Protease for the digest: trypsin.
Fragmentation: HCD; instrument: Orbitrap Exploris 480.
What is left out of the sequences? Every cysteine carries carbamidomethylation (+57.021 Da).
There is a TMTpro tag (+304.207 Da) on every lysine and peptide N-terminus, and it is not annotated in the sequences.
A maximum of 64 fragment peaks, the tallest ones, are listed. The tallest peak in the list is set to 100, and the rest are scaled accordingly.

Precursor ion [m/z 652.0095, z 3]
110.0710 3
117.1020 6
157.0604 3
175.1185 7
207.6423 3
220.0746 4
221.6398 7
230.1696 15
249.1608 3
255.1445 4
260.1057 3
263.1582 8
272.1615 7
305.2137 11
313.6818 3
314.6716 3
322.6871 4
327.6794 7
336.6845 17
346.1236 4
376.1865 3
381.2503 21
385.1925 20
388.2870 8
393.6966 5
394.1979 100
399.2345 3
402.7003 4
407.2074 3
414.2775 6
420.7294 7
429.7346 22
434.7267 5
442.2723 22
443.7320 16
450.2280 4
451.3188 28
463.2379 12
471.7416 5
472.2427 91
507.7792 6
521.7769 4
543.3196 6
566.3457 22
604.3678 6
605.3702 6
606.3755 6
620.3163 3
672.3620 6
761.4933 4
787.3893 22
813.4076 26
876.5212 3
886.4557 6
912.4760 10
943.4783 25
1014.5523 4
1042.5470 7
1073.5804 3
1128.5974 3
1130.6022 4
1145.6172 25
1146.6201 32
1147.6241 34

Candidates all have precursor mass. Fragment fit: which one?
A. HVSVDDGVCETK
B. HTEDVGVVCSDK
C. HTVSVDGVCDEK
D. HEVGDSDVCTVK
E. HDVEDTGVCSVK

The answer is B. For the b and y ions, the match counts are 3 for A, 19 for B, 5 for C, 3 for D and 4 for E.

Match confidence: 0.99
Assigned peaks: y1+ (451.3188), y2+ (566.3457), y4+ (813.4076), y4++ (407.2074), y5+ (912.4760), b1+ (442.2723), b1++ (221.6398), b2+ (543.3196), b2++ (272.1615), b3+ (672.3620), b3++ (336.6845), b4+ (787.3893), b4++ (394.1979), b5+ (886.4557), b5++ (443.7320), b6+ (943.4783), b6++ (472.2427), b7+ (1042.5470), b7++ (521.7769), b2-H2O++ (263.1582), b3-H2O++ (327.6794), b4-H2O++ (385.1925), b5-H2O++ (434.7267), b6-H2O++ (463.2379), a1+ (414.2775), a7+ (1014.5523), int. VC (260.1057), int. TED (346.1236), immonium H (110.0710), tag ion (305.2137)